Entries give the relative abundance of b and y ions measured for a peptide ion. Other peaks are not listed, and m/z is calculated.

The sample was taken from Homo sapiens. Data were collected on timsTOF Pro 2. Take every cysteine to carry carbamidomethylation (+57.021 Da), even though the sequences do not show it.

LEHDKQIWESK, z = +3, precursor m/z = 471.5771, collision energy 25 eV
495.220: I = 8 (b4), 517.269: I = 40 (y8(2+)), 549.267: I = 46 (y4), 585.799: I = 48 (y9(2+)), 590.293: I = 100 (b9(2+)), 650.320: I = 8 (y10(2+)), 662.351: I = 17 (y5), 751.373: I = 9 (b6),
790.409: I = 8 (y6)

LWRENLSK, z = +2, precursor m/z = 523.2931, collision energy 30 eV
300.171: I = 31 (b2), 347.229: I = 31 (y3), 456.272: I = 100 (b3), 585.314: I = 46 (b4), 699.357: I = 48 (b5), 746.416: I = 59 (y6), 812.441: I = 19 (b6), 899.473: I = 56 (b7),
932.495: I = 43 (y7)

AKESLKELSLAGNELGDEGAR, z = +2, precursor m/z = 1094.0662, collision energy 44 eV
303.178: I = 62 (y3), 416.214: I = 39 (b4), 432.220: I = 50 (y4), 547.247: I = 11 (y5), 604.269: I = 14 (y6), 657.393: I = 27 (b6), 717.353: I = 11 (y7), 786.436: I = 43 (b7),
899.520: I = 100 (b8), 986.552: I = 67 (b9), 1170.673: I = 25 (b11), 1201.581: I = 50 (y12), 1401.697: I = 25 (y14)

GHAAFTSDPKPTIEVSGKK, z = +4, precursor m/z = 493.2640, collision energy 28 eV
195.088: I = 67 (b2), 266.125: I = 61 (b3), 332.229: I = 53 (y3), 337.162: I = 100 (b4), 419.261: I = 28 (y4), 442.698: I = 40 (b9(2+)), 479.782: I = 75 (y9(2+)), 484.230: I = 91 (b5),
506.746: I = 48 (b10(2+)), 518.330: I = 54 (y5), 543.830: I = 75 (y10(2+)), 585.278: I = 66 (b6), 592.356: I = 56 (y11(2+)), 605.796: I = 58 (b12(2+)), 647.372: I = 50 (y6), 662.338: I = 71 (b13(2+)),
672.310: I = 48 (b7), 743.909: I = 10 (y14(2+)), 760.456: I = 10 (y7), 787.337: I = 75 (b8), 861.504: I = 22 (y8), 884.390: I = 27 (b9), 958.557: I = 32 (y9), 1183.704: I = 11 (y11)

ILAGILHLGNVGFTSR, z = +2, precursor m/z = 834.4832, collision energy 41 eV
262.151: I = 98 (y2), 298.213: I = 62 (b3), 355.234: I = 97 (b4), 363.199: I = 12 (y3), 468.318: I = 69 (b5), 510.267: I = 33 (y4), 567.289: I = 68 (y5), 581.402: I = 93 (b6),
666.357: I = 53 (y6), 718.461: I = 41 (b7), 780.400: I = 10 (y7), 831.545: I = 79 (b8), 837.421: I = 100 (y8), 950.505: I = 99 (y9), 1087.564: I = 28 (y10), 1101.678: I = 27 (b11),
1158.699: I = 10 (b12), 1200.648: I = 58 (y11), 1370.754: I = 45 (y13), 1441.791: I = 34 (y14)

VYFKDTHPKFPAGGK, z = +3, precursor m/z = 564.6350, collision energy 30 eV
261.156: I = 45 (y3), 263.139: I = 16 (b2), 401.235: I = 14 (y8(2+)), 410.207: I = 6 (b3), 429.246: I = 25 (y5), 446.222: I = 33 (b7(2+)), 469.764: I = 64 (y9(2+)), 576.314: I = 51 (y6),
577.801: I = 13 (y11(2+)), 632.330: I = 35 (b10(2+)), 641.849: I = 13 (y12(2+)), 704.409: I = 19 (y7), 715.383: I = 38 (y13(2+)), 716.375: I = 27 (b12(2+)), 754.377: I = 14 (b6), 796.915: I = 26 (y14(2+)),
801.462: I = 100 (y8), 891.436: I = 15 (b7), 938.521: I = 35 (y9), 1039.568: I = 7 (y10), 1154.595: I = 8 (y11)

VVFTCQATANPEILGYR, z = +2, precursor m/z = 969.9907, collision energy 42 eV
338.182: I = 58 (y2), 346.213: I = 74 (b3), 395.204: I = 86 (y3), 447.260: I = 55 (b4), 508.288: I = 59 (y4), 607.291: I = 53 (b5), 621.372: I = 64 (y5), 735.349: I = 47 (b6),
806.387: I = 51 (b7), 847.467: I = 83 (y7), 961.510: I = 72 (y8), 978.471: I = 33 (b9), 1032.547: I = 14 (y9), 1092.514: I = 49 (b10), 1133.595: I = 35 (y10), 1204.632: I = 100 (y11),
1332.691: I = 55 (y12), 1431.694: I = 15 (b13), 1492.721: I = 33 (y13), 1544.778: I = 74 (b14)

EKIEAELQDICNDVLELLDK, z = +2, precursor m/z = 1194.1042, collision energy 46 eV
375.224: I = 48 (y3), 617.350: I = 33 (y5), 941.494: I = 100 (b8), 1218.604: I = 34 (y10), 1329.635: I = 16 (b11), 1446.714: I = 34 (y12), 1558.705: I = 92 (b13)

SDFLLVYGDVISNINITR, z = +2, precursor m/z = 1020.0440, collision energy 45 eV
276.167: I = 26 (y2), 350.135: I = 31 (b3), 389.251: I = 4 (y3), 463.219: I = 100 (b4), 503.294: I = 14 (y4), 576.303: I = 23 (b5), 616.378: I = 12 (y5), 675.371: I = 28 (b6),
730.421: I = 5 (y6), 817.453: I = 11 (y7), 838.435: I = 4 (b7), 895.456: I = 37 (b8), 930.537: I = 16 (y8), 1010.483: I = 4 (b9), 1029.605: I = 4 (y9), 1109.551: I = 12 (b10),
1144.632: I = 18 (y10), 1201.654: I = 5 (y11), 1222.635: I = 21 (b11), 1364.717: I = 26 (y12), 1463.785: I = 16 (y13), 1576.869: I = 4 (y14)

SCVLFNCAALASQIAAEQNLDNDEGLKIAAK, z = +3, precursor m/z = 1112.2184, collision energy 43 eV
347.138: I = 84 (b3), 460.222: I = 62 (b4), 529.796: I = 59 (y10(2+)), 607.291: I = 77 (b5), 721.334: I = 83 (b6), 952.402: I = 39 (b8), 1023.439: I = 20 (b9), 1064.548: I = 39 (y20(2+)),
1100.066: I = 94 (y21(2+)), 1156.608: I = 44 (y22(2+)), 1192.127: I = 91 (y23(2+)), 1207.560: I = 100 (b11), 1227.645: I = 45 (y24(2+)), 1307.661: I = 55 (y25(2+)), 1364.682: I = 97 (y26(2+)), 1438.216: I = 36 (y27(2+)),
1494.758: I = 77 (y28(2+)), 1544.293: I = 73 (y29(2+))